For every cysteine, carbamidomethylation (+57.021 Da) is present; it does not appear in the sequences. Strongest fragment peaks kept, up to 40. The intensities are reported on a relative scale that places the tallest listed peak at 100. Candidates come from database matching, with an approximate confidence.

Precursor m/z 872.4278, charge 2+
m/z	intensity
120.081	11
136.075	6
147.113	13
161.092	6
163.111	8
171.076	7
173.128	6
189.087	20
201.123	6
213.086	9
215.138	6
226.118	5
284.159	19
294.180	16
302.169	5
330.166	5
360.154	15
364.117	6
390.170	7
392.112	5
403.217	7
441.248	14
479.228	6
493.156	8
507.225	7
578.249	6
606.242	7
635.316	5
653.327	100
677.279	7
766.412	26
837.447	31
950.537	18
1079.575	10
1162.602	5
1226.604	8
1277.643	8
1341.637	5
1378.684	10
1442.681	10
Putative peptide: TSITDM[+15.9949]ELALPDFFK
P(correct): 0.99
Mods: oxidation on M6
Calculated monoisotopic mass: 1742.8437 Da
Share of listed intensity explained: 90%
Backbone bonds with an ion: 12 of 14
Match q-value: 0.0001
From protein: Cartilage-associated protein (CRTAP, O75718)
Location: 224-238
Organism: Homo sapiens
Measured neutral mass: 1742.841 Da
Residues whose order the peaks leave open: T1-S2, P11-D12
Annotated peaks: 120.081 imm F, 147.113 y1, 161.092 a2, 171.076 b2-H2O, 173.128 int(SI-CO), 189.087 b2, 201.123 int(SI), 213.086 int(PD), 215.138 int(IT), 284.159 b3-H2O, 294.180 y2, 302.169 b3, 330.166 int(ITD), 360.154 int(PDF), 364.117 int(TDM[+15.9949]), 390.170 int(M[+15.9949]EL), 392.112 int(DM[+15.9949]E), 403.217 b4, 441.248 y3, 493.156 int(TDM[+15.9949]E), 507.225 int(PDFF), 635.316 y5-H2O, 653.327 y5, 766.412 y6, 837.447 y7, 950.537 y8, 1079.575 y9, 1226.604 y10, 1277.643 y11-CH4SO, 1341.637 y11, 1378.684 y12-CH4SO, 1442.681 y12

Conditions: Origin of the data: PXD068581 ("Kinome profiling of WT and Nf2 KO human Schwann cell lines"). The sample material stems from Homo sapiens. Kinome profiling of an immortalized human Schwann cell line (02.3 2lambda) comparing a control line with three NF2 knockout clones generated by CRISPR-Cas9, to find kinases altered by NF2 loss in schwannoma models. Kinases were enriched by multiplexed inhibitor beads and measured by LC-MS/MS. Recorded for this sample: strain: hTERT ipn02.3 2lambda Schwann cell line; material: cultured Schwann cells; genotype: NF2 knockout; clone: NF2 knockout clone 3; medium: DMEM with 10% fetal bovine serum; extract: multiplexed kinase inhibitor bead (MIB) enrichment. The digest was prepared with trypsin. Fragmentation was carried out by HCD, with Q Exactive HF as the instrument.